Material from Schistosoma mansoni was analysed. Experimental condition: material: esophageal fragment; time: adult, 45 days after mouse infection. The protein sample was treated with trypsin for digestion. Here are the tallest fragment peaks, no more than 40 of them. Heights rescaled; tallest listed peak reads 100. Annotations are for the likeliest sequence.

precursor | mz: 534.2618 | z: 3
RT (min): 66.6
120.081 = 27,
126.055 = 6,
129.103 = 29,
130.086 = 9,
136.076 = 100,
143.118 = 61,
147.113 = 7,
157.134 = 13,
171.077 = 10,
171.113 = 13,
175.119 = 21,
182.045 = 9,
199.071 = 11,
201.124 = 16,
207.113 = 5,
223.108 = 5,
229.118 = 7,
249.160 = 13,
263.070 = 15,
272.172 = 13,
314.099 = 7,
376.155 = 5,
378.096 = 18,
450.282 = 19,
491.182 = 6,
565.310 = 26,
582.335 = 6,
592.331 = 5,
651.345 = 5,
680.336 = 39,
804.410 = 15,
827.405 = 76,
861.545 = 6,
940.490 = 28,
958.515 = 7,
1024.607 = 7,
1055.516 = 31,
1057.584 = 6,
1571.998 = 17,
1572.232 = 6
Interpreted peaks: y1 175.119, y3 450.282, y4 565.310, y5 680.336, y6 827.405, y7 940.490, y8 1055.516, b2 171.113, a2 143.118, int LD-28 201.124, int LD 229.118, int DM[Oxidation] 263.070, int LDM[Oxidation] 376.155, int DM[Oxidation]D 378.096, int LDM[Oxidation]D 491.182, F immonium 120.081
Putative IDs:
* GLLDM[Oxidation]DLFDDFKR, 0.99
Chemical formula: C71H109N17O23S
Calculated mass: 1599.7603 Da
Precursor mass error: +2.0 ppm
Backbone bonds with an ion: 8 of 12
From protein: Signal peptidase complex catalytic subunit SEC11 (G4VN62)
Location: 2-14
Neutral mass: 1599.764 Da
Residues whose order the peaks leave open: G1-L2, L3-M5, F11-K12